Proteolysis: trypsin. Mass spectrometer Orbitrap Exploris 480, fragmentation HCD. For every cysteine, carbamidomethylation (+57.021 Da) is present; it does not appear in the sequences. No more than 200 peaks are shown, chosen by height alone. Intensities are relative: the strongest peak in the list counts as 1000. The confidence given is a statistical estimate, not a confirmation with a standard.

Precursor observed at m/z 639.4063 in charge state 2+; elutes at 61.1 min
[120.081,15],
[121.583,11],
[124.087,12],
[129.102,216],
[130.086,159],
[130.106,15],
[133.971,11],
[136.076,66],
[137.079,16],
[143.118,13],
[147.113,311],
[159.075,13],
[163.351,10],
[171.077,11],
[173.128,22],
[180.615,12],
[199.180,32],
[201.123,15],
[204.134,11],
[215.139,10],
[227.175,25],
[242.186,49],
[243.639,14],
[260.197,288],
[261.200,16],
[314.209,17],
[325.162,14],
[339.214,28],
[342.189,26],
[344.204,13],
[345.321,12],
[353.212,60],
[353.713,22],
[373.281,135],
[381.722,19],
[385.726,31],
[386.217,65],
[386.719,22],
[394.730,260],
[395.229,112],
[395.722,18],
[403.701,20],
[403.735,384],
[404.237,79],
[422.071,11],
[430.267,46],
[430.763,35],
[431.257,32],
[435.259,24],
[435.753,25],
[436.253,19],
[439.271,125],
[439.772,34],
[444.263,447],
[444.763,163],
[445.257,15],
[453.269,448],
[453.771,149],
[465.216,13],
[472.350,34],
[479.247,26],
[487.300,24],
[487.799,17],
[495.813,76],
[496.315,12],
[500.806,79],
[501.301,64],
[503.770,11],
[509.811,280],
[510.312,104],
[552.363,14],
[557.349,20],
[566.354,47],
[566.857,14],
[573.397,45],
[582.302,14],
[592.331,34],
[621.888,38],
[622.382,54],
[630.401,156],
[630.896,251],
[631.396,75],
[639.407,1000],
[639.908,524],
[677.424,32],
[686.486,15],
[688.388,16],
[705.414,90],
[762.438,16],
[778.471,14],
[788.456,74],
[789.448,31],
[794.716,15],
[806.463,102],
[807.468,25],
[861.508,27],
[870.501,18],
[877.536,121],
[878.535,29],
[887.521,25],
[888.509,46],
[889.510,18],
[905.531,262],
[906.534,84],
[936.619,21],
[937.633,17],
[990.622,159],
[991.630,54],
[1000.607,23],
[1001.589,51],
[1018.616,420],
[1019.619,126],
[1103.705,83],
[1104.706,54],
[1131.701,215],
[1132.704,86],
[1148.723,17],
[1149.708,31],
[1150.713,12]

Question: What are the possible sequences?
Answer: QGRHLLTVLLK (confidence 0.99)

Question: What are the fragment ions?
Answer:
| m/z | ion |
|---|---|
| 639.407 | p(2+) |
| 639.908 | p(2+) M+1 |
| 453.269 | b8(2+) |
| 444.263 | b8-H2O(2+) |
| 1018.616 | b9 |
| 403.735 | b7(2+) |
| 147.113 | y1 |
| 260.197 | y2 |
| 509.811 | b9(2+) |
| 905.531 | b8 |
| 394.730 | b7-H2O(2+) |
| 630.896 | p-NH3(2+) |
| 129.102 | y1-H2O |
| 1131.701 | b10 |
| 444.763 | b8-H2O(2+) M+1 |
| 130.086 | y1-NH3 |
| 990.622 | a9 |
| 630.401 | p-H2O(2+) |
| 453.771 | b8(2+) M+1 |
| 373.281 | y3 |
| 1019.619 | b9 M+1 |
| 877.536 | a8 |
| 395.229 | b7-H2O(2+) M+1 |
| 510.312 | b9(2+) M+1 |
| 806.463 | b7 |
| 705.414 | b6 |
| 1132.704 | b10 M+1 |
| 906.534 | b8 M+1 |
| 1103.705 | a10 |
| 404.237 | b7(2+) M+1 |
| 500.806 | b9-H2O(2+) |
| 631.396 | p-NH3(2+) M+1 |
| 788.456 | b7-H2O |
| 501.301 | b9-NH3(2+) |
| 353.212 | b6(2+) |
| 1104.706 | a10 M+1 |
| 991.630 | a9 M+1 |
| 1001.589 | b9-NH3 |
| 242.186 | y2-H2O |
| 566.354 | b10(2+) |
| 888.509 | b8-NH3 |
| 573.397 | y5 |
| 592.331 | b5 |
| 472.350 | y4 |
| 677.424 | a6 |
| 199.180 | internal LL-CO |
| 878.535 | a8 M+1 |
| 479.247 | b4 |
| 342.189 | b3 |
| 807.468 | b7 M+1 |
| 887.521 | b8-H2O |
| 227.175 | internal LL |
| 1000.607 | b9-H2O |
| 173.128 | internal TV-CO |
| 353.713 | b6(2+) M+1 |
| 936.619 | y8 |
| 557.349 | b10-H2O(2+) |
| 889.510 | b8-NH3 M+1 |
| 314.209 | internal LTV |
| 261.200 | y2 M+1 |
| 688.388 | b6-NH3 |
| 201.123 | internal TV |
| 130.106 | y1-H2O M+1 |
| 686.486 | y6 |
| 566.857 | b10(2+) M+1 |
| 778.471 | a7 |
| 325.162 | b3-NH3 |
| 344.204 | b6-H2O(2+) |
| 215.139 | internal LT |

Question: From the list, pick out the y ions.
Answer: y1, y2, y3, y4, y5, y6 and y8.

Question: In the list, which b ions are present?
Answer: b3, b4, b5, b6, b7, b8, b9 and b10.

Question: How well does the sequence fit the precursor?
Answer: Calculated m/z: 639.4062; error: +0.1 ppm.

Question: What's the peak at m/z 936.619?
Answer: The peak at m/z 936.619 is assigned to y8, which represents the last 8 residues (HLLTVLLK), charge 1+.